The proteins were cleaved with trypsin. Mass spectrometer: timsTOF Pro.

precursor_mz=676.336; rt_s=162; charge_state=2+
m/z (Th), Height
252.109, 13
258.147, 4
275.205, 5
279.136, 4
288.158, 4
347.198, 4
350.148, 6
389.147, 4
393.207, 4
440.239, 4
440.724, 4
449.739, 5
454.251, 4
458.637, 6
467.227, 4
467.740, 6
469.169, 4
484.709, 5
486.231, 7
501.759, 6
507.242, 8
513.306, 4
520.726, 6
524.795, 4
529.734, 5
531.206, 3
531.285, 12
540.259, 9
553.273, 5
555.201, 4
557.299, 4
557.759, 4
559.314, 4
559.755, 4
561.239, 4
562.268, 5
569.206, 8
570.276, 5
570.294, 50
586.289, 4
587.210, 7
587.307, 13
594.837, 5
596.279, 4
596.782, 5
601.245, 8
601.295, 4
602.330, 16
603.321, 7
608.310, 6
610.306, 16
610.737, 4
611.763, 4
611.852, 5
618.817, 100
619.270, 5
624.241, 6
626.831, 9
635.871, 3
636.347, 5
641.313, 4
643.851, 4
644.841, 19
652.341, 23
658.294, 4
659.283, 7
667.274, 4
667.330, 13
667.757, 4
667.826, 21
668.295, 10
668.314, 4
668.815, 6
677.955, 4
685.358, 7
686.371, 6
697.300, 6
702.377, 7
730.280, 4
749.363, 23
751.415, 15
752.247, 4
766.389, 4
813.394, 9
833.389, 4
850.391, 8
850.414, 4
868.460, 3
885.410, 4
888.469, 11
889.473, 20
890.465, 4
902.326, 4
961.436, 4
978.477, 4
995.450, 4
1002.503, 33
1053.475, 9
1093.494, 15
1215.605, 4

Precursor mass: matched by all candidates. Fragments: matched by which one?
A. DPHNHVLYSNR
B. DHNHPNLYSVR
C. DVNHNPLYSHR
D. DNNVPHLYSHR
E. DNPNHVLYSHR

A: DPHNHVLYSNR. Matching the b and y ions to the spectrum gives 10 for A, 3 for B, 2 for C, 2 for D and 2 for E.

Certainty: 99%
Peak identities: 350.148 [b3], 501.759 [y8²⁺], 570.294 [y9²⁺], 601.245 [b5], 610.306 [y10-NH3²⁺], 618.817 [y10²⁺], 652.341 [y5], 667.330 [p-H2O²⁺], 667.826 [p-NH3²⁺], 751.415 [y6], 813.394 [b7], 888.469 [y7], 1002.503 [y8]